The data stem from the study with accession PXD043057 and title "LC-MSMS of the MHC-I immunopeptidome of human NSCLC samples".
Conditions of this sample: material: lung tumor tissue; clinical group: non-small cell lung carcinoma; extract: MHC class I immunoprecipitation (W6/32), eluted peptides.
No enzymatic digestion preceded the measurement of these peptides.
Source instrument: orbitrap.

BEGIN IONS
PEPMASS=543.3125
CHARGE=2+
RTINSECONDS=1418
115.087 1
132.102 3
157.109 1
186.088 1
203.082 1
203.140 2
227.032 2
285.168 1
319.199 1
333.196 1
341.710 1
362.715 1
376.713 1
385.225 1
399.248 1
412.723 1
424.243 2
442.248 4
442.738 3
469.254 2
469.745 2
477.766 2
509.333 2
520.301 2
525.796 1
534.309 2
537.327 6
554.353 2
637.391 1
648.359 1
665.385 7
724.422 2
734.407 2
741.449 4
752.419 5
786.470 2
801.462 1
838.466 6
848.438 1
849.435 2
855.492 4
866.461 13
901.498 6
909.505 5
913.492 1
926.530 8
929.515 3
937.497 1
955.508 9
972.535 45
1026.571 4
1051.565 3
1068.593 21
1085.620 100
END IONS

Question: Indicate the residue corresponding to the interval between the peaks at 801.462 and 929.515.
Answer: Difference 128.053, in line with glutamine (Q) (residue mass 128.059).

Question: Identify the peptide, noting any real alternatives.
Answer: {"RQRLQSNAL": "confident"}

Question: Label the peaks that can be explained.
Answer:
| m/z | ion |
|---|---|
| 132.102 | y(1) |
| 203.140 | y(2) |
| 801.462 | y(7) |
| 929.515 | y(8) |
| 285.168 | b(2) |
| 554.353 | b(4) |
| 341.710 | b(5)^2 |
| 385.225 | b(6)^2 |
| 442.248 | b(7)^2 |
| 477.766 | b(8)^2 |
| 424.243 | b(3)-NH3 |
| 537.327 | b(4)-NH3 |
| 665.385 | b(5)-NH3 |
| 333.196 | b(5)-NH3^2 |
| 752.419 | b(6)-NH3 |
| 376.713 | b(6)-NH3^2 |
| 866.461 | b(7)-NH3 |
| 937.497 | b(8)-NH3 |
| 469.254 | b(8)-NH3^2 |
| 534.309 | prec-H2O^2 |
| 1085.620 | prec |

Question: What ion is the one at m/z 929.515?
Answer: m/z 929.515 is due to y(8), that is, the last 8 residues (QRLQSNAL), charge 1+.

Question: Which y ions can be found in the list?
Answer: y1, y2, y7 and y8.

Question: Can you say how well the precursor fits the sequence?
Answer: m/z (calc) = 543.3123; error = +0.3 ppm.